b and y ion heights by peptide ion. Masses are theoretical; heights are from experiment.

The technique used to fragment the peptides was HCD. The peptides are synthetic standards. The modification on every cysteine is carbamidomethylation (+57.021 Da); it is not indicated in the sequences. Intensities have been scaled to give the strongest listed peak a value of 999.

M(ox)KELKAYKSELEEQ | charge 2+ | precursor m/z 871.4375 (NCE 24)
    [147.076] 100 [y_1]
    [276.119] 40 [y_2]
    [276.138] 40 [b_2]
    [405.180] 130 [b_3]
    [518.264] 130 [b_4]
    [646.359] 50 [b_5]
    [669.360] 70 [b_11(2+)]
    [717.396] 50 [b_6]
    [733.872] 360 [y_12(2+)]
    [797.920] 60 [y_13(2+)]
    [798.403] 999 [b_13(2+)]
    [880.460] 90 [b_7]
    [1008.555] 120 [b_8]
    [1025.479] 70 [y_8]
    [1096.516] 150 [y_9]
    [1224.611] 190 [y_10]
    [1337.695] 190 [y_11]
    [1466.737] 170 [y_12]

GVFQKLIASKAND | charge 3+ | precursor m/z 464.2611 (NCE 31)
    [134.045] 60 [y_1]
    [157.097] 350 [b_2]
    [248.088] 90 [y_2]
    [303.148] 70 [y_6(2+)]
    [304.166] 70 [b_3]
    [319.125] 50 [y_3]
    [337.205] 20 [b_6(2+)]
    [359.690] 20 [y_7(2+)]
    [432.224] 90 [b_4]
    [447.220] 180 [y_4]
    [480.280] 300 [y_9(2+)]
    [534.252] 470 [y_5]
    [544.309] 70 [y_10(2+)]
    [560.319] 120 [b_5]
    [605.289] 999 [y_6]
    [617.843] 509 [y_11(2+)]
    [673.403] 440 [b_6]
    [718.373] 380 [y_7]
    [786.487] 60 [b_7]
    [831.457] 240 [y_8]
    [959.552] 190 [y_9]

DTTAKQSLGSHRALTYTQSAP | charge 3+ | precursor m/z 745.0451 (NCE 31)
    [116.071] 999 [y_1]
    [187.108] 270 [y_2]
    [389.167] 50 [b_4]
    [641.829] 40 [b_12(2+)]
    [677.347] 929 [b_13(2+)]
    [733.889] 170 [b_14(2+)]
    [784.413] 310 [b_15(2+)]
    [865.945] 470 [b_16(2+)]
    [902.458] 100 [b_9]
    [916.469] 430 [b_17(2+)]
    [980.498] 250 [b_18(2+)]
    [1024.014] 210 [b_19(2+)]
    [1059.551] 240 [y_20(2+)]

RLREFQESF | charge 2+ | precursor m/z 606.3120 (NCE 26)
    [166.086] 180 [y_1]
    [253.118] 240 [y_2]
    [278.172] 30 [b_4(2+)]
    [351.706] 40 [b_5(2+)]
    [382.161] 60 [y_3]
    [415.735] 100 [b_6(2+)]
    [426.294] 170 [b_3]
    [480.257] 999 [b_7(2+)]
    [523.773] 470 [b_8(2+)]
    [555.336] 90 [b_4]
    [657.288] 100 [y_5]
    [702.405] 40 [b_5]
    [1055.516] 60 [y_8]

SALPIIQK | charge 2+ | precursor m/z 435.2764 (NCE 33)
    [147.113] 160 [y_1]
    [159.076] 380 [b_2]
    [272.160] 60 [b_3]
    [275.171] 240 [y_2]
    [299.700] 310 [y_5(2+)]
    [356.242] 30 [y_6(2+)]
    [388.255] 390 [y_3]
    [501.340] 130 [y_4]
    [598.392] 999 [y_5]
    [711.476] 140 [y_6]

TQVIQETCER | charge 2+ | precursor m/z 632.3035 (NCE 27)
    [175.119] 40 [y_1]
    [230.114] 999 [b_2]
    [304.162] 20 [y_2]
    [329.182] 539 [b_3]
    [411.674] 20 [y_6(2+)]
    [442.266] 90 [b_4]
    [464.192] 50 [y_3]
    [468.216] 20 [y_7(2+)]
    [517.750] 20 [y_8(2+)]
    [565.240] 140 [y_4]
    [570.325] 20 [b_5]
    [581.780] 10 [y_9(2+)]
    [694.282] 270 [y_5]
    [699.367] 10 [b_6]
    [822.341] 629 [y_6]
    [935.425] 749 [y_7]
    [1034.494] 749 [y_8]